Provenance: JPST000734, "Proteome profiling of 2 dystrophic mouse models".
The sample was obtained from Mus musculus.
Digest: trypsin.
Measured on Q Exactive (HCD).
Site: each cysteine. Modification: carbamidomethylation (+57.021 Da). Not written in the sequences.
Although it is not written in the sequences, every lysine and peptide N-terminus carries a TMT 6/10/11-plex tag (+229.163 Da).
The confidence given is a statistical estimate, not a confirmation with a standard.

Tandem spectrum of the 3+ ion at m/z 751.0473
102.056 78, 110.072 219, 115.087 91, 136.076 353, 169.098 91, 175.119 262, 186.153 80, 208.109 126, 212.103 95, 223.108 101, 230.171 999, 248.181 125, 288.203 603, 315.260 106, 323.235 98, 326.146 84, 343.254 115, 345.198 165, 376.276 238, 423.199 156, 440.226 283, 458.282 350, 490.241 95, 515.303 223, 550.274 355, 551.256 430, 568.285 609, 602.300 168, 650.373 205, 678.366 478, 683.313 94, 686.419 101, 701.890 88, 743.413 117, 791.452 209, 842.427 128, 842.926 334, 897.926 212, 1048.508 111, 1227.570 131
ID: IDGYIISYREEDQPAD(-h2o)R
Confidence: fairly confident
Share of listed intensity explained: 64%
Backbone bonds with an ion: 9 of 16
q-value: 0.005
Species: Mus musculus
Peak assignments:
102.06 imm(E)
136.08 imm(Y)
169.10 internal PA
175.12 y1
212.10 y4-NH3^2+
230.17 tag ion
315.26 a1
326.15 y3-NH3
343.25 b1
423.20 y4-NH3
440.23 y4
458.28 b2
515.30 b3
550.27 y5-H2O
551.26 y5-NH3
568.29 y5
650.37 a4
678.37 b4
683.31 y6
791.45 b5
842.43 b12^2+